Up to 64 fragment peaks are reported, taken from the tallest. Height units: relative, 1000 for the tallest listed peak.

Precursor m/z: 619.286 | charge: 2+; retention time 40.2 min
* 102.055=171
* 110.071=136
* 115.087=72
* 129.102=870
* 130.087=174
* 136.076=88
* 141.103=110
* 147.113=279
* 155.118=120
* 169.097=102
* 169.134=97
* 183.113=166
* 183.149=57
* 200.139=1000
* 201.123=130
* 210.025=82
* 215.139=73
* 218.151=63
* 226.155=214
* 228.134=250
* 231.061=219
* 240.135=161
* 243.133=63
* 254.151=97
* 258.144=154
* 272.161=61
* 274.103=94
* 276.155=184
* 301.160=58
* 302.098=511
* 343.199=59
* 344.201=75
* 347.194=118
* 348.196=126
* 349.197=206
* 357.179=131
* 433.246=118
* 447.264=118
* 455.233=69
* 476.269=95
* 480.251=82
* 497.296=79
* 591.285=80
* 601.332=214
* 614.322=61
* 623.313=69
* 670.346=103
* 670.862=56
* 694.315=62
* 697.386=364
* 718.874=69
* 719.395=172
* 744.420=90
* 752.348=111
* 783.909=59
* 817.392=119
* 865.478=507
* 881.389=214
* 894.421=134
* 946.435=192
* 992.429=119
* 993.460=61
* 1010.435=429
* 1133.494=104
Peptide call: NLEEEM[+15.9949]SLEK
Estimated probability: 99%
Modifications: oxidation on M6
Intensity explained: 43%
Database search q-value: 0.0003
Precursor neutral mass: 1236.557 Da
Fragment annotation:
| m/z | ion |
|---|---|
| 102.055 | E immonium |
| 129.102 | y1-H2O |
| 130.087 | y1-NH3 |
| 147.113 | y1 |
| 200.139 | a2 |
| 228.134 | b2 |
| 258.144 | y2-H2O |
| 276.155 | y2 |
| 357.179 | b3 |
| 476.269 | y4 |
| 623.313 | y5 |
| 752.348 | y6 |
| 817.392 | y7-CH4SO |
| 881.389 | y7 |
| 946.435 | y8-CH4SO |
| 992.429 | y8-H2O |
| 1010.435 | y8 |

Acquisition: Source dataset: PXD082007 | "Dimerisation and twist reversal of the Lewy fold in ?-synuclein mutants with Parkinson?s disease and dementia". Sample origin: Homo sapiens. The sample: material: brain; extract: sarkosyl-insoluble fraction; clinical group: Parkinson's disease; method: label-free LC-MS/MS, Q Exactive Plus. Proteolysis: trypsin. The technique used to fragment the peptides was HCD.